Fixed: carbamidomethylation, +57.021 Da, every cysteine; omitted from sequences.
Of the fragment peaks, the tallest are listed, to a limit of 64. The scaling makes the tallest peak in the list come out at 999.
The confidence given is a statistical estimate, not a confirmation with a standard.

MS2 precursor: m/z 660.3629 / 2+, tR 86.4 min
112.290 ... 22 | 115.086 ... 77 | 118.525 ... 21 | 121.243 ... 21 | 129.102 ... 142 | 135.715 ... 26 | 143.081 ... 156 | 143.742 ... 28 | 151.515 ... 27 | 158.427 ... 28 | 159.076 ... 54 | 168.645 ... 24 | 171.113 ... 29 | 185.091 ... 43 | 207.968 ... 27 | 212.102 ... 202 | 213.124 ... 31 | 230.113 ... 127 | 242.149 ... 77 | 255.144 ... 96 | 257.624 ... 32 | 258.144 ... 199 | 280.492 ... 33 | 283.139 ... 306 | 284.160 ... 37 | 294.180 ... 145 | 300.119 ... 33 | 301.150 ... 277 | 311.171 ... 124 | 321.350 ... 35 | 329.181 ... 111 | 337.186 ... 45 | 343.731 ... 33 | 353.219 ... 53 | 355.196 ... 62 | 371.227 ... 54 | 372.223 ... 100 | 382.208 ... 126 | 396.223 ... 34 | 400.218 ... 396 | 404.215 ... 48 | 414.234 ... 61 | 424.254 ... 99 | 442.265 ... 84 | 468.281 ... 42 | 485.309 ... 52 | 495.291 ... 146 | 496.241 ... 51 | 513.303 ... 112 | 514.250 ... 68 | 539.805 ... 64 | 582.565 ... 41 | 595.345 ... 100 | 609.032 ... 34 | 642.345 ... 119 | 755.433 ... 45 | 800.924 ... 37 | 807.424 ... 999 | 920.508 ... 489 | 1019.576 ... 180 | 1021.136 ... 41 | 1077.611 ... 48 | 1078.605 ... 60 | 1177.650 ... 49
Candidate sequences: {"AASAVLPDSTLKF": "99%"}
Monoisotopic mass: 1318.7133 Da
Mass error: -1.5 ppm
Matched intensity: 72%
Bond coverage: 7 of 12
Protein: Multimerin-1 (MMRN1, F7A1S2)
Location: 130-142
Taxon: Equus caballus
Specificity: one end was not made by the enzyme
Annotated peaks: 294.180: y2; 595.345: y5; 807.424: y7; 404.215: y7++; 920.508: y8; 1019.576: y9; 1177.650: y11; 143.081: b2; 230.113: b3; 301.150: b4; 400.218: b5; 513.303: b6; 212.102: b3-H2O; 283.139: b4-H2O; 382.208: b5-H2O; 495.291: b6-H2O; 115.086: a2; 372.223: a5; 485.309: a6; 159.076: internal AS; 171.113: internal AV; 258.144: internal SAV; 300.119: internal PDS; 329.181: internal ASAV; 371.227: internal SAVL; 514.250: internal PDSTL; 642.345: internal PDSTLK

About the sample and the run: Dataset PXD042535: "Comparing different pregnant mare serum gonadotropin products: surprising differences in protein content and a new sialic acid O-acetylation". Sample organism: Equus caballus. Conditions of this sample: material: pregnant mare serum gonadotropin product; product: company C. Digested with trypsin. The instrument in this experiment was Q Exactive.